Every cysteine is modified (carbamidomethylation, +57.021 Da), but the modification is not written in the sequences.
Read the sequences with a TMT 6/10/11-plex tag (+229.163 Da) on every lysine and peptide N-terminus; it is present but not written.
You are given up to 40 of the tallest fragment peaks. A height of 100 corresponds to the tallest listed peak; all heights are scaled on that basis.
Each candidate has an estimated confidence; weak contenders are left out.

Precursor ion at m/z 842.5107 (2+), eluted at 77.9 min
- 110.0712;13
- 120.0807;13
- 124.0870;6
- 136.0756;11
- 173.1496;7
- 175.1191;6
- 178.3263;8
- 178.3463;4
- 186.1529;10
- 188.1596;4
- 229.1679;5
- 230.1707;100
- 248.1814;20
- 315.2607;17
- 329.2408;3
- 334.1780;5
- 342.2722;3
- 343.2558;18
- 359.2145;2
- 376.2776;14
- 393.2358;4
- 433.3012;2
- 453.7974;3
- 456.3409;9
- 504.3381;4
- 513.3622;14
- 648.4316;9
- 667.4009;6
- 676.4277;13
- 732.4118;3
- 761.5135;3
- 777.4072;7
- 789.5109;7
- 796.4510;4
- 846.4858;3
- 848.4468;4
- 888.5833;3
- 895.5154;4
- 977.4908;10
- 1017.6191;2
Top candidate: ILGYIVEYQK
Estimated probability: 99%
Mods: only the fixed ones
Calculated monoisotopic mass: 1683.0013 Da
Matched intensity: 64%
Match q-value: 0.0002
Protein: Titin (TTN, Q8WZ42)
Neutral mass: 1683.007 Da
Residues the ladder does not order: none
Peak annotations:
136.0756,immonium Y
230.1707,intact tag
315.2607,a1
334.1780,int LGY
343.2558,b1
376.2776,y1
456.3409,b2
504.3381,y2
513.3622,b3
648.4316,a4
667.4009,y3
676.4277,b4
761.5135,a5
789.5109,b5
796.4510,y4
888.5833,b6
895.5154,y5
1017.6191,b7

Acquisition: In terms of species, the sample is from Homo sapiens. Sample details: material: lower extremity artery. Cleavage enzyme: trypsin. Fragment spectra were generated by HCD and measured on TripleTOF 5600.